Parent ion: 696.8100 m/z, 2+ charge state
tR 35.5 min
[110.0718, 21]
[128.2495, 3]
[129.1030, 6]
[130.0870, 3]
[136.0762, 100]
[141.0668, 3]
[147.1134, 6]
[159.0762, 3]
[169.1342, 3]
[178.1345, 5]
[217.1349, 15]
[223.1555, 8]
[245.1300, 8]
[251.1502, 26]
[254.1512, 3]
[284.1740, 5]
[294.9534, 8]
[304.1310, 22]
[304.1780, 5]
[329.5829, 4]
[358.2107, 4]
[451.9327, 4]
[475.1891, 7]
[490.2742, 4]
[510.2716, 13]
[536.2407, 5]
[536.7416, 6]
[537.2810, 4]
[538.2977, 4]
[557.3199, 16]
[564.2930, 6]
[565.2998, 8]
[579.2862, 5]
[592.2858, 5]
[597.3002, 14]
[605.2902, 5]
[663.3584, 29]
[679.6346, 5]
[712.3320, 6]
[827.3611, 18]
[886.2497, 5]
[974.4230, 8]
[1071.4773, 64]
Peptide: ASYPFDDSPEHK [very high]
Mass error: +4.4 ppm
Protein match: Carboxypeptidase D (CPD, O75976)
Protein's organism: Homo sapiens
Observed mass: 1391.605 Da
Matched peaks: 147.11 = y(1), 284.17 = y(2), 510.27 = y(4), 597.30 = y(5), 712.33 = y(6), 827.36 = y(7), 974.42 = y(8), 1071.48 = y(9), 536.24 = y(9)++, 159.08 = b(2), 129.10 = y(1)-H2O, 130.09 = y(1)-NH3, 579.29 = y(5)-H2O, 141.07 = b(2)-H2O, 304.13 = b(3)-H2O, 217.13 = int. PF-CO, 245.13 = int. PF, 110.07 = H immonium, 136.08 = Y immonium, 536.74 = y(9)++ iso1

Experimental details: The material is from Homo sapiens. Fragmentation was done with HCD.